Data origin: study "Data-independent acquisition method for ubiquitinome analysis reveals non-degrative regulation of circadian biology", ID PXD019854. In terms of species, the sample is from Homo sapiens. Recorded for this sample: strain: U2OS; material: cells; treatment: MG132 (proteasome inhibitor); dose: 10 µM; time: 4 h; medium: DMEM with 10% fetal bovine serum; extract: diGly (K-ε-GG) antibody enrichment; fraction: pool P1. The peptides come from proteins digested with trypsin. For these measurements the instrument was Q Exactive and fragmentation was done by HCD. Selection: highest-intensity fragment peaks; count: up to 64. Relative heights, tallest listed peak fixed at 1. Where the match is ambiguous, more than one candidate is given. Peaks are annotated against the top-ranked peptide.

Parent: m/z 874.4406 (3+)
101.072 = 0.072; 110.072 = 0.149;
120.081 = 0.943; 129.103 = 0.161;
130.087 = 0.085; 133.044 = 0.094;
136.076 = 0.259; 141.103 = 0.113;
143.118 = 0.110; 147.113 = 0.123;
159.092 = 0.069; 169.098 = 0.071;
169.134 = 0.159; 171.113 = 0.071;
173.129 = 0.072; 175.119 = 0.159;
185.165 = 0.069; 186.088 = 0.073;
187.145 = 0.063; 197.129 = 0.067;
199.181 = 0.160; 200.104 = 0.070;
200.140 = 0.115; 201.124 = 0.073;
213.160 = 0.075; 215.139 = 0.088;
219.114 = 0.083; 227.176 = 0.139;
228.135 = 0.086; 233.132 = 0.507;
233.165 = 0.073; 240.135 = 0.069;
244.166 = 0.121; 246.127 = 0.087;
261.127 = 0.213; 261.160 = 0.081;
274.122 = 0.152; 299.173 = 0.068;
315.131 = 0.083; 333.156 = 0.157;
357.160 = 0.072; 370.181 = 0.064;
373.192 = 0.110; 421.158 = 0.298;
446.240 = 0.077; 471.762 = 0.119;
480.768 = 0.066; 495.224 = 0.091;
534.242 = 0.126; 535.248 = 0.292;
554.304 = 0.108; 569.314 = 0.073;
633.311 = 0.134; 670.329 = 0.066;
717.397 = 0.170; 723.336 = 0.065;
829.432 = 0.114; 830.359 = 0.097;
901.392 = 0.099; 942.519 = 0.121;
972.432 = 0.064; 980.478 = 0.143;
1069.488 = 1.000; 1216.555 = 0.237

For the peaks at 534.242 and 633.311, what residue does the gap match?
Delta = 99.069; match: valine (V) (residue mass 99.068).

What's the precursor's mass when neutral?
That works out to 2620.300 Da: (m/z − 1.00728) × 3.

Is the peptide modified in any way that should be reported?
Yes, namely oxidation on M1, carbamidomethylation on C3 and carbamidomethylation on C17.

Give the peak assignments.
y1: 175.12
y6: 670.33
y7: 830.36
y8: 901.39
y9: 972.43
y10: 1069.49
y10 2+: 535.25
y11: 1216.56
b2: 261.13
b3: 421.16
b4: 534.24
b5: 633.31
b2-CH4SO: 197.13
b3-CH4SO: 357.16
b5-CH4SO: 569.31
b7-H2O: 829.43
b8-H2O: 942.52
a2: 233.13
PA-CO internal: 141.10
PA internal: 169.10
LV-CO internal: 185.17
AN internal: 186.09
LT-CO internal: 187.15
NL-CO internal: 200.14
LV internal: 213.16
LT internal: 215.14
FA internal: 219.11
NL internal: 228.14
IF-CO internal: 233.17
PAA internal: 240.14
IC[+57.0215]-CO internal: 246.13
IF internal: 261.16
IC[+57.0215] internal: 274.12
ANL internal: 299.17
FAN internal: 333.16
C[+57.0215]LV internal: 373.19
IFAN internal: 446.24
H immonium: 110.07
F immonium: 120.08
C(cam) immonium: 133.04

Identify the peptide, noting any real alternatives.
M[+15.9949]IC[+57.0215]LVLTIFANLFPAAC[+57.0215]TGAHER, probability 99%

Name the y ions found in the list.
y1, y6, y7, y8, y9, y10 and y11.

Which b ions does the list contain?
b2, b3, b4 and b5.

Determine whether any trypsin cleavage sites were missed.
No, none.

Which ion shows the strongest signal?
The peak at m/z 1069.488 comes from y10, that is, the last 10 residues (PAACTGAHER), charge 1+.